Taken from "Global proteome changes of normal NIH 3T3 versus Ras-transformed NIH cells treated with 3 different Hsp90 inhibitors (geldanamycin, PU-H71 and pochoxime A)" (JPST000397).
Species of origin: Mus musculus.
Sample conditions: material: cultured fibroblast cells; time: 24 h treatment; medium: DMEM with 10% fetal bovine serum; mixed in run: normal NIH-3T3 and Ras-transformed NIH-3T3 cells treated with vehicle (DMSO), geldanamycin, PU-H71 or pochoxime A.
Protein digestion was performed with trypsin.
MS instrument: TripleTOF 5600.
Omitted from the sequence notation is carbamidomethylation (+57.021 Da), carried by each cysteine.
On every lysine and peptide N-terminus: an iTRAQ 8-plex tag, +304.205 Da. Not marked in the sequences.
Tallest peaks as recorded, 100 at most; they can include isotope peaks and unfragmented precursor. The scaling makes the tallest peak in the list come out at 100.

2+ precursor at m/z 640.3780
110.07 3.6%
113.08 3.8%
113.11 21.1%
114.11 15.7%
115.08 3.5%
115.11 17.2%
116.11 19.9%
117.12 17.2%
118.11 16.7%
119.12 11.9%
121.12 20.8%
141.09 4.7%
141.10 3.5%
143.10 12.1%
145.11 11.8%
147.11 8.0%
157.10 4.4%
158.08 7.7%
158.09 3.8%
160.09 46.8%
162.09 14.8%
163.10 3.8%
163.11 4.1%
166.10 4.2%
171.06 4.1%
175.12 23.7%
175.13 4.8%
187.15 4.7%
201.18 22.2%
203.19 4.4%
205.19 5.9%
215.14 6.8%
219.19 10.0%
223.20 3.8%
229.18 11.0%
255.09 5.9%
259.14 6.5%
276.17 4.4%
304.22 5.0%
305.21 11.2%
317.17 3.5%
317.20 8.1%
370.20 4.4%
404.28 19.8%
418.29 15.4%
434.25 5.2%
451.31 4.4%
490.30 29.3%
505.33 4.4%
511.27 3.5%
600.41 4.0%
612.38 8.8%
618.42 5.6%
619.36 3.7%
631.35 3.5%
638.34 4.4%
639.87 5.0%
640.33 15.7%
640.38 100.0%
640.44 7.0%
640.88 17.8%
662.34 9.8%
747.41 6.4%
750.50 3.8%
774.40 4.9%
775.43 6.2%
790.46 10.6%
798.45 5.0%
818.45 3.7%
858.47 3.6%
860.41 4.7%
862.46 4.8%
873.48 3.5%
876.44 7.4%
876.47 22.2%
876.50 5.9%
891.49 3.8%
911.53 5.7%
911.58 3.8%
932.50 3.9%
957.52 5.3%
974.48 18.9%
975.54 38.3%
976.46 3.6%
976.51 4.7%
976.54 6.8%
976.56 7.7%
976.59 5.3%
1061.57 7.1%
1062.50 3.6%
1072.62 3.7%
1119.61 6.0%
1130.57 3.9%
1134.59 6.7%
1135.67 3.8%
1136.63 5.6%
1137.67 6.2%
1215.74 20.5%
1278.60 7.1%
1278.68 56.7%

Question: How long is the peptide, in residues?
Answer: A total of 9 residues.

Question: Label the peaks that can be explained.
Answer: 175.12 y1, 276.17 y2, 490.30 y4, 662.34 y6, 775.43 y7, 876.47 y8, 404.28 b1, 505.33 b2, 618.42 b3, 790.46 b5, 891.49 b6, 158.09 y1-NH3, 259.14 y2-NH3, 858.47 y8-H2O, 600.41 b3-H2O, 873.48 b6-H2O, 640.38 prec++, 305.21 intact tag, 113.11 reporter ion, 114.11 reporter ion, 115.11 reporter ion, 116.11 reporter ion, 117.12 reporter ion, 118.11 reporter ion, 119.12 reporter ion, 121.12 reporter ion, 640.88 prec++ isotope

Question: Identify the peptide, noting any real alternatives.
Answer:
#1 VTLGDTLTR, probability 99%

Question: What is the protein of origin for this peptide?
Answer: Apoptotic chromatin condensation inducer in the nucleus (Acin1, Q9JIX8), residues 970 to 978.

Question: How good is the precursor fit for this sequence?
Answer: The error is -2.8 ppm, given a calculated m/z of 640.3798.

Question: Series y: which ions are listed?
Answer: y1, y2, y4, y6, y7 and y8.